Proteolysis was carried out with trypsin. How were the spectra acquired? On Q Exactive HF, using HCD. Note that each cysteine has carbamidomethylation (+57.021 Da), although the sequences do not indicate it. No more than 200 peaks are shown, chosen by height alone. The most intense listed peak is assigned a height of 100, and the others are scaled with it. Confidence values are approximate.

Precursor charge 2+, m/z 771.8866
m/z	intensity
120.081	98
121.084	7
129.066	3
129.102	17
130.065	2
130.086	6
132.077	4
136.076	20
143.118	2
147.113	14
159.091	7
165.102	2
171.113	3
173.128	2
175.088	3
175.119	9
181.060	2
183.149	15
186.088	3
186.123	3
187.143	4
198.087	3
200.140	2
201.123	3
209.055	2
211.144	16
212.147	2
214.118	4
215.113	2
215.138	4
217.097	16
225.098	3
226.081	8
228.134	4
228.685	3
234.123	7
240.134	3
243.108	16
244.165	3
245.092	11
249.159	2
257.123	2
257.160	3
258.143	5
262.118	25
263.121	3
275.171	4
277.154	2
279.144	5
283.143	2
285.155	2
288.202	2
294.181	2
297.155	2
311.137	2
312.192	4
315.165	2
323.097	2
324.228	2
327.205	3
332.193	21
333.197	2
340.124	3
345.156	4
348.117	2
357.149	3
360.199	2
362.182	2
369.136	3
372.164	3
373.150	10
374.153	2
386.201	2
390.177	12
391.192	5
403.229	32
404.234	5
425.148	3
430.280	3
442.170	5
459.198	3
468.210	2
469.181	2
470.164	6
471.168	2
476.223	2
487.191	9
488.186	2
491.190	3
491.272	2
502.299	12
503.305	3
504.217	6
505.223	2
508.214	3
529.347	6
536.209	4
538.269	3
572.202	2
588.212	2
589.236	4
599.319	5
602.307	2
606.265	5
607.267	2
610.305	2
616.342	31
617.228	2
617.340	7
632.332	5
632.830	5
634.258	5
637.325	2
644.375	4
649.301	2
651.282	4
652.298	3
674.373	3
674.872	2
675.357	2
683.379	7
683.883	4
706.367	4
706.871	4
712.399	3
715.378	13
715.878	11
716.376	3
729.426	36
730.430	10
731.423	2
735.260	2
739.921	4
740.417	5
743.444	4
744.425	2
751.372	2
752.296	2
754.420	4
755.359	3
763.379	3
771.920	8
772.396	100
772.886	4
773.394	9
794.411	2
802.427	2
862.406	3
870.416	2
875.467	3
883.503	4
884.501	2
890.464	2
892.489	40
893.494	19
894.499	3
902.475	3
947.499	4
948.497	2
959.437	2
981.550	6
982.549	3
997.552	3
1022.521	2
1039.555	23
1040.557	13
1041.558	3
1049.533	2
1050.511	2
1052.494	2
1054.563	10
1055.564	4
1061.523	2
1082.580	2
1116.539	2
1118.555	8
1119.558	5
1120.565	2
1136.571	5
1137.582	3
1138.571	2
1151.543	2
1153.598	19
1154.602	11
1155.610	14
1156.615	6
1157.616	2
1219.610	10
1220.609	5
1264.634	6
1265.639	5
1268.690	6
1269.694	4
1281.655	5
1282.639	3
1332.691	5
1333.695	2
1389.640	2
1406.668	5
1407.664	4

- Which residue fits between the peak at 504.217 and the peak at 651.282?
  Observed difference: 147.065. Matching residue: phenylalanine (F). Residue mass: 147.068.

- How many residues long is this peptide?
  The peptide is 13 residues long.

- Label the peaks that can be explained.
  147.113 y1 +K; 275.171 y2 +Q; 332.193 y3 +G; 403.229 y4 +A; 502.299 y5 +V; 616.342 y6 +N; 729.426 y7 +L; 892.489 y8 +Y; 1039.555 y9 +F; 1153.598 y10 +N; 1281.655 y11 +Q; 262.118 b2 +FN; 390.177 b3 +Q; 504.217 b4 +N; 651.282 b5 +F; 129.102 y1-H2O; 130.086 y1-NH3; 257.160 y2-H2O; 258.143 y2-NH3; 315.165 y3-NH3; 386.201 y4-NH3; 599.319 y6-NH3; 712.399 y7-NH3; 875.467 y8-NH3; 1022.521 y9-NH3; 1136.571 y10-NH3; 1264.634 y11-NH3; 245.092 b2-NH3; 372.164 b3-H2O; 373.150 b3-NH3; 487.191 b4-NH3; 634.258 b5-NH3; 234.123 a2; 362.182 a3; 476.223 a4; 763.379 prec-NH3 2+; 129.066 int(AG); 143.118 int(VA-CO); 171.113 int(VA); 186.088 int(GQ); 186.123 int(NV-CO); 200.140 int(LN-CO); 214.118 int(NV); 215.113 int(NQ-CO); 228.134 int(LN); 243.108 int(NQ); 249.159 int(YL-CO); 257.123 int(AGQ); 277.154 int(YL); 283.143 int(FY-CO); 285.155 int(NVA); 311.137 int(FY); 327.205 int(LNV); 357.149 int(NQN); 538.269 int(NFYL); 120.081 Imm-F; 136.076 Imm-Y; 121.084 Imm-F iso1; 263.121 b2 iso1; 333.197 y3 iso1; 374.153 b3-NH3 iso1; 404.234 y4 iso1; 503.305 y5 iso1; 505.223 b4 iso1; 617.340 y6 iso1; 730.430 y7 iso1; 893.494 y8 iso1; 894.499 y8 iso2; 1040.557 y9 iso1; 1041.558 y9 iso2; 1137.582 y10-NH3 iso1; 1154.602 y10 iso1; 1155.610 y10 iso2; 1156.615 y10 iso3; 1265.639 y11-NH3 iso1

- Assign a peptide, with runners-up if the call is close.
  FNQNFYLNVAGQK
Match confidence: confident, 99%